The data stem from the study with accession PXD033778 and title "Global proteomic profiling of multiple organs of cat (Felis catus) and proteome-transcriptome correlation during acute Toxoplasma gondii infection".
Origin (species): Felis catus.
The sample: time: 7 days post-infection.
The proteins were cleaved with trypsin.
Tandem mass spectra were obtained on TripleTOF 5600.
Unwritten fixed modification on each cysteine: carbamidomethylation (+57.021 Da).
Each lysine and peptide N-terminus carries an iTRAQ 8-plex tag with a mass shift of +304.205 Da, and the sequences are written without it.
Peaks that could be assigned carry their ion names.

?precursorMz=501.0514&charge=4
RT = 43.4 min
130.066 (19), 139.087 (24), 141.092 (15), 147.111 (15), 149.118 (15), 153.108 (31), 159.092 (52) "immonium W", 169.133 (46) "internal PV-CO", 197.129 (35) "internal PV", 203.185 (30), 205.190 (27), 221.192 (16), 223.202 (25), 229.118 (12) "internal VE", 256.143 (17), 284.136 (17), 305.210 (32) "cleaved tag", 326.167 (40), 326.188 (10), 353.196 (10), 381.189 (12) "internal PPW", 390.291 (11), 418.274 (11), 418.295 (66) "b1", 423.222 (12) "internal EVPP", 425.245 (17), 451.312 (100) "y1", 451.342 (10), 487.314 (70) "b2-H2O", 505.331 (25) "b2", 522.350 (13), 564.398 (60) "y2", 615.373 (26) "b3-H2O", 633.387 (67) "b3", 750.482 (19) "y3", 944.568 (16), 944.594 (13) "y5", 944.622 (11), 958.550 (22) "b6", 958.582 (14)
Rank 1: LSQPVEVPPWLK, 0.99
Modifications: only the fixed ones; Elemental formula: C81[13C]14H153N21[15N]2O23; Calculated monoisotopic mass: 2000.1920 Da; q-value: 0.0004; Taxon: Felis catus